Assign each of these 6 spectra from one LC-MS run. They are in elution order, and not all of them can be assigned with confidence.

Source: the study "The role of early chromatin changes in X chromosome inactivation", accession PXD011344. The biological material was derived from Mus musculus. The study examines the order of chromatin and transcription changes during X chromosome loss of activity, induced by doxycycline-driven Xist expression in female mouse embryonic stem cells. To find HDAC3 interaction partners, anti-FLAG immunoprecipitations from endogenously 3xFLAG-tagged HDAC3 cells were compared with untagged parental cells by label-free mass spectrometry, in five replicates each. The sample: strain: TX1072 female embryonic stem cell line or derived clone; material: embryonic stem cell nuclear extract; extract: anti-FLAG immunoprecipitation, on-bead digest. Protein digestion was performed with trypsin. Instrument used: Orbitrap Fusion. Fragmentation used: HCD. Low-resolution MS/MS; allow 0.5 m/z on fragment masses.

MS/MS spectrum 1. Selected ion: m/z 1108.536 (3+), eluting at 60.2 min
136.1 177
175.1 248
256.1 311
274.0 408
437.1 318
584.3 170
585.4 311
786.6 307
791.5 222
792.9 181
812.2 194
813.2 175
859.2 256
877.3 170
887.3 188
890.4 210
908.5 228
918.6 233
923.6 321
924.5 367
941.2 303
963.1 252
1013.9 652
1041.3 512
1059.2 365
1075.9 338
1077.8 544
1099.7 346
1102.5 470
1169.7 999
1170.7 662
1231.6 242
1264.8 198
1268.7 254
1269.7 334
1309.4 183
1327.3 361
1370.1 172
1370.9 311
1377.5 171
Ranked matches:
1. DSAYFSDNDSEPDKKPEEVPGTSANALVLVK via the M+1 peak (55%)
2. DSAYFSDN[Deamidated]DSEPDKKPEEVPGTSANALVLVK (10%)
3. DSAYFSDNDSEPDKKPEEVPGTSAN[Deamidated]ALVLVK (5%)
Marked peaks under the best match: 136.1 imm Y | 175.1 a2 | 256.1 b3-H2O | 274.0 b3 | 437.1 b4 | 584.3 b5 | 585.4 y12^2+ | 786.6 b14^2+ | 812.2 y16^2+ | 963.1 y27^3+ | 1041.3 y29^3+ | 1077.8 b19^2+ | 1169.7 y12 | 1170.7 y12 isotope | 1231.6 b11 | 1268.7 y13 | 1370.1 y26^2+

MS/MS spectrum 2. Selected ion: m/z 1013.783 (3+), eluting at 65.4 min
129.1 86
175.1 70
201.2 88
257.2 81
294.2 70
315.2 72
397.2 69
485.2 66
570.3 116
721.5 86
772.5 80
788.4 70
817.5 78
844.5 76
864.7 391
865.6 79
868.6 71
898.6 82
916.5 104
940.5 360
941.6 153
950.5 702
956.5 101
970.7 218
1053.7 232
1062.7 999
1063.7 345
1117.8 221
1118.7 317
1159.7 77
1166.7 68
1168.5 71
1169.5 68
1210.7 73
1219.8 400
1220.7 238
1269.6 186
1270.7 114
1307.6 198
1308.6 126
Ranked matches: none found

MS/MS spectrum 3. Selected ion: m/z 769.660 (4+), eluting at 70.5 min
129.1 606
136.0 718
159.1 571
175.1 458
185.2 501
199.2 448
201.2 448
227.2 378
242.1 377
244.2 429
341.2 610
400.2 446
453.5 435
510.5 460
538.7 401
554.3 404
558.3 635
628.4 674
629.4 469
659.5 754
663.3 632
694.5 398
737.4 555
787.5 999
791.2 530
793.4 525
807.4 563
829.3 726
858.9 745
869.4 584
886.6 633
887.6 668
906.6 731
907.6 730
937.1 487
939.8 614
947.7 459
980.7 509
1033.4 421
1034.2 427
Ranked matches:
1. SPGVQPQLVLGGSAQPASLGTATAVQTGTPQR via the M+1 peak (75%)
2. SPGVQPQLVLGGSAQ[Deamidated]PASLGTATAVQTGTPQR (5%)
Marked peaks under the best match: 175.1 y1 | 185.2 b2 | 242.1 b3 | 341.2 b4 | 400.2 y3 | 558.3 y5 | 659.5 y6 | 694.5 b7 | 787.5 y7 | 807.4 b8 | 886.6 y8 | 906.6 b9

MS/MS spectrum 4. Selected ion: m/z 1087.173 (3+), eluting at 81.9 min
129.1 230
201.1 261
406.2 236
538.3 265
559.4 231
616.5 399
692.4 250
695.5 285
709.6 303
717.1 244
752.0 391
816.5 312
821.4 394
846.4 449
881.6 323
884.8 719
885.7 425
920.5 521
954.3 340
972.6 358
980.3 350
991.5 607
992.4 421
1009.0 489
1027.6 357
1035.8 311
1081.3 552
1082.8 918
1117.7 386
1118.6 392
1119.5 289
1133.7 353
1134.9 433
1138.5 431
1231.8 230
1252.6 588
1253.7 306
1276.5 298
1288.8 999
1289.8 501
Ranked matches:
1. SLADVPRECGSSQSFLTEVNFAVENGDSGSR via the M+1 peak (90%)
Modified residues: none
Marked peaks: 201.1 b2 | 406.2 y4 | 692.4 y7 | 709.6 b14^2+ | 821.4 y8 | 920.5 y9 | 954.3 b18^2+ | 991.5 y10 | 992.4 y10 isotope | 1134.9 b21^2+ | 1138.5 y11 | 1252.6 y12 | 1253.7 y12 isotope

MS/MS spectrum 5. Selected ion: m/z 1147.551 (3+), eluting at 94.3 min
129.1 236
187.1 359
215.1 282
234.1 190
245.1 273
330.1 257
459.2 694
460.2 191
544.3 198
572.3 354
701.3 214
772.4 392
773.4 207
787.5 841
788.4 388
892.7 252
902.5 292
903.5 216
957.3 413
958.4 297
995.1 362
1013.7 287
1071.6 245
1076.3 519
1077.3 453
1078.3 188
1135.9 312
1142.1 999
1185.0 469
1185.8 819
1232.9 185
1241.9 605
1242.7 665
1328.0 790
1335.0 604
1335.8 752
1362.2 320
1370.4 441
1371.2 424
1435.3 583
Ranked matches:
1. DVDEIEAWISEKLQTASDESYKDPTNIQSK via the M+1 peak (50%)
2. DVDEIEAWISEKLQTASDESYKDPTNIQ[Deamidated]SK (15%)
3. DVDEIEAWISEKLQ[Deamidated]TASDESYKDPTNIQSK (10%)
4. DVDEIEAWISEKLQTASDESYKDPTN[Deamidated]IQSK (5%)
Marked peaks under the best match: 129.1 y1-H2O | 187.1 a2 | 215.1 b2 | 234.1 y2 | 330.1 b3 | 459.2 b4 | 460.2 b4 isotope | 544.3 a5 | 572.3 b5 | 701.3 b6 | 772.4 b7 | 773.4 b7 isotope | 787.5 y7 | 788.4 y7 isotope | 892.7 y16^2+ | 902.5 y8 | 903.5 y8 isotope | 1071.6 b9 | 1185.0 y21^2+ | 1232.9 y22-H2O^2+ | 1241.9 y22^2+ | 1335.0 y23^2+ | 1370.4 y24^2+

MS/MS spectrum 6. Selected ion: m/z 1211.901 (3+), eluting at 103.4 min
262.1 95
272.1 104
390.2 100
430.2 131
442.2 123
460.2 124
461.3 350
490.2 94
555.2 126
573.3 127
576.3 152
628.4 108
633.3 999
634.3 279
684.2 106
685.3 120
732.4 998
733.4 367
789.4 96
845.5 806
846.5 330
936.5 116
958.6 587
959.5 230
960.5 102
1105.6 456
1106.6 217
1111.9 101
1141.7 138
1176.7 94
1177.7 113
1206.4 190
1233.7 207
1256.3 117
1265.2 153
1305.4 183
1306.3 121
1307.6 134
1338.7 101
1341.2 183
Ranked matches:
1. STTS[Dehydrated]TIESFAAQEKQM[Oxidation]EVCEVCGAFLIVGDAQSR (20%)
2. S[Dehydrated]TTSTIESFAAQEKQM[Oxidation]EVCEVCGAFLIVGDAQSR (20%)
3. STTST[Dehydrated]IESFAAQEKQM[Oxidation]EVCEVCGAFLIVGDAQSR (20%)
4. STT[Dehydrated]STIESFAAQEKQM[Oxidation]EVCEVCGAFLIVGDAQSR (15%)
The peaks do not settle the modification site.
Marked peaks under the best match: 262.1 y2 | 272.1 b3-H2O | 390.2 y3 | 442.2 b5-H2O | 460.2 b5 | 461.3 y4 | 555.2 b6-H2O | 573.3 b6 | 576.3 y5 | 633.3 y6 | 634.3 y6 isotope | 732.4 y7 | 733.4 y7 isotope | 789.4 b8 | 845.5 y8 | 846.5 y8 isotope | 936.5 b9 | 958.6 y9 | 959.5 y9 isotope | 1105.6 y10 | 1106.6 y10 isotope | 1176.7 y11 | 1233.7 y12 | 1256.3 b24-H2O^2+ | 1265.2 b24^2+ | 1307.6 a13 | 1338.7 b25^2+